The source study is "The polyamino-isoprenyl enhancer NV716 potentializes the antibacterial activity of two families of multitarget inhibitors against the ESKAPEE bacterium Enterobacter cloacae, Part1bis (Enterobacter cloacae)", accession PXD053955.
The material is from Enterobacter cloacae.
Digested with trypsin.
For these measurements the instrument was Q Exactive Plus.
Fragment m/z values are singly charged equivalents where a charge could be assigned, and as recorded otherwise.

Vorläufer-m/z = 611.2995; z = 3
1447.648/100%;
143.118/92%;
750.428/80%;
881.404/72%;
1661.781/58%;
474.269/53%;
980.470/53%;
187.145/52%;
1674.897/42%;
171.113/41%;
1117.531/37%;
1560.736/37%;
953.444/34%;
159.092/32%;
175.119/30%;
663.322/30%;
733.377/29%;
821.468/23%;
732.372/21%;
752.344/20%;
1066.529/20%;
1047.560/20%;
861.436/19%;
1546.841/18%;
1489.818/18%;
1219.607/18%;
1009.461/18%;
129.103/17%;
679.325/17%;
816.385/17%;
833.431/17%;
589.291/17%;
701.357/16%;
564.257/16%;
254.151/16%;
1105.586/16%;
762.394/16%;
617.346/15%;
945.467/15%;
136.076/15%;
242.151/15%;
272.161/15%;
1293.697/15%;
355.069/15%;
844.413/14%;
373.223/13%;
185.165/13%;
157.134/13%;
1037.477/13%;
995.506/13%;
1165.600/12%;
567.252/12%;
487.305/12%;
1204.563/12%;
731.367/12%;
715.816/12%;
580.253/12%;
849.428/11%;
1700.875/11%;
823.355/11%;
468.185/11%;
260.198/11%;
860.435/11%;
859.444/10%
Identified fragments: y(12) 1447.648; a(2) 143.118; y(7) 881.404; y(14) 1661.781; y(4) 474.269; y(8) 980.470; b(2) 171.113; y(9) 1117.531; y(13) 1560.736; y(1) 175.119; y(5) 589.291; b(3)-18 254.151; immonium Y 136.076; b(3) 272.161; y(3) 373.223; y(10) 1204.563; y(12)-17^2 715.816; internal NT(fo)SH 468.185
Possible identities:
#1 GITINT(fo)SHVEYDTPTR, moderate, 75%
#2 GITINTS(fo)HVEYDTPTR, very low, 15%
Same sequence; the site is what is uncertain.